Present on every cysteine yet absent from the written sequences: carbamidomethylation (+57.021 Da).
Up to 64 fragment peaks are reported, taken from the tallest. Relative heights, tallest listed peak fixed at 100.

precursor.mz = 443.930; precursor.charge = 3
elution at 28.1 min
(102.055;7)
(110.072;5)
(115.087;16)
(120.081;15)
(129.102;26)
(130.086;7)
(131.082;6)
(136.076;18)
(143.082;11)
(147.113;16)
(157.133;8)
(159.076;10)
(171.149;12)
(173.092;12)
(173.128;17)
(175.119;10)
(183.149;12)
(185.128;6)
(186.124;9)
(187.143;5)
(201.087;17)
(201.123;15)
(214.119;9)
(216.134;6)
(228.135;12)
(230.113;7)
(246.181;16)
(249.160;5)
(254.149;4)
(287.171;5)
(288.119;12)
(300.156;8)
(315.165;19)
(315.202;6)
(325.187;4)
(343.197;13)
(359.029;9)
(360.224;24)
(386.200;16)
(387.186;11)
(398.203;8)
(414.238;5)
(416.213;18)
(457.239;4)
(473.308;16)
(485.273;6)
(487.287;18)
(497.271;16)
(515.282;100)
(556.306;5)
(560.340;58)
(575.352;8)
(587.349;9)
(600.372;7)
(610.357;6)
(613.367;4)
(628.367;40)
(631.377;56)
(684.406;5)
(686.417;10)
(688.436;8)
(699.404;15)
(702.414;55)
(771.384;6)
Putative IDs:
1. KSAEVLAASLNVK	confident
Modified residues: none
Formula: C58H104N16O19
Monoisotopic mass: 1328.7664 Da
Explained intensity: 81%
Backbone bonds with an ion: 11 of 12
Protein match: 28 kDa outer membrane protein (MXAN_7203, Q1CWA7)
Organism: Myxococcus xanthus
Residues whose order the peaks leave open: K1-S2
Explained peaks:
* 147.11 = y1
* 246.18 = y2
* 360.22 = y3
* 473.31 = y4
* 560.34 = y5
* 631.38 = y6
* 702.41 = y7
* 216.13 = b2
* 287.17 = b3
* 416.21 = b4
* 515.28 = b5
* 628.37 = b6
* 699.40 = b7
* 129.10 = y1-H2O
* 130.09 = y1-NH3
* 343.20 = y3-NH3
* 613.37 = y6-H2O
* 684.41 = y7-H2O
* 398.20 = b4-H2O
* 497.27 = b5-H2O
* 610.36 = b6-H2O
* 487.29 = a5
* 600.37 = a6
* 115.09 = int AA-CO
* 131.08 = int SA-CO
* 143.08 = int AA
* 157.13 = int LA-CO
* 159.08 = int SA
* 173.09 = int AE-CO
* 173.13 = int SL-CO
* 185.13 = int LA
* 186.12 = int NV-CO
* 201.09 = int AE
* 201.12 = int SL
* 214.12 = int NV
* 228.14 = int LN
* 230.11 = int AAS
* 288.12 = int SAE
* 300.16 = int AEV
* 315.17 = int SLN
* 387.19 = int SAEV
* 414.24 = int SLNV
* 102.06 = E immonium

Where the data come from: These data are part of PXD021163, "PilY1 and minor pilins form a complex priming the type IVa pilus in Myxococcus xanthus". Organism: Myxococcus xanthus DK 1622. Sample conditions: strain: DK1622 derivative. Cleavage enzyme: trypsin. Mass spectrometer used: Q Exactive.